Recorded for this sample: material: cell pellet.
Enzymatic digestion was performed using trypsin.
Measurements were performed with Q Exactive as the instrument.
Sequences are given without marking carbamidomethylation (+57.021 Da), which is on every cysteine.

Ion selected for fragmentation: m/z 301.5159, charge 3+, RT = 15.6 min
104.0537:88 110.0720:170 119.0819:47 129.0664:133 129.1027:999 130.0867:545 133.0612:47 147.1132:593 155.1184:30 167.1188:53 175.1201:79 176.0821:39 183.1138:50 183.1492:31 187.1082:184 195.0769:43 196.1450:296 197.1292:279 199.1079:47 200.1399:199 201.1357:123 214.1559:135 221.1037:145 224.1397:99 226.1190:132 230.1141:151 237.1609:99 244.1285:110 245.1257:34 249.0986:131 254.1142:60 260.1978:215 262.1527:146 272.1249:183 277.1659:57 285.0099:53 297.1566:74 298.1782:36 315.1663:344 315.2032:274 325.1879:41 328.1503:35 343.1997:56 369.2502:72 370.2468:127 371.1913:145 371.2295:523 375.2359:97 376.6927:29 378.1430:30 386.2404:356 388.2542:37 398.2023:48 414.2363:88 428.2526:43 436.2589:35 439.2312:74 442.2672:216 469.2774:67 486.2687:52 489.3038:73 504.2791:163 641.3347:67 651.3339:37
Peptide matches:
  AKDVTQIK	0.99
Modifications: none; Formula: C39H71N11O13; Calculated monoisotopic mass: 901.5233 Da; Precursor mass error: +2.9 ppm; Share of listed intensity explained: 50%; Backbone bonds with an ion: 6 of 7; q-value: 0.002; Source protein: OmpA-like domain-containing protein (HMPREF9195_00102, A0AA87TFZ3); Position in protein: 93-100; Measured neutral mass: 901.526 Da; Stretches of unproven order: A1-K2
Fragment ions: y1-H2O 129.1027, y1-NH3 130.0867, y1 147.1132, b2-NH3 183.1138, b4-NH3^2 199.1079, b2 200.1399, y2 260.1978, b3-H2O 297.1566, b3 315.1663, y6-H2O^2 343.1997, y3-H2O 370.2468, y3-NH3 371.2295, a4 386.2404, y3 388.2542, b4 414.2363, internal-VTQI 442.2672, y4 489.3038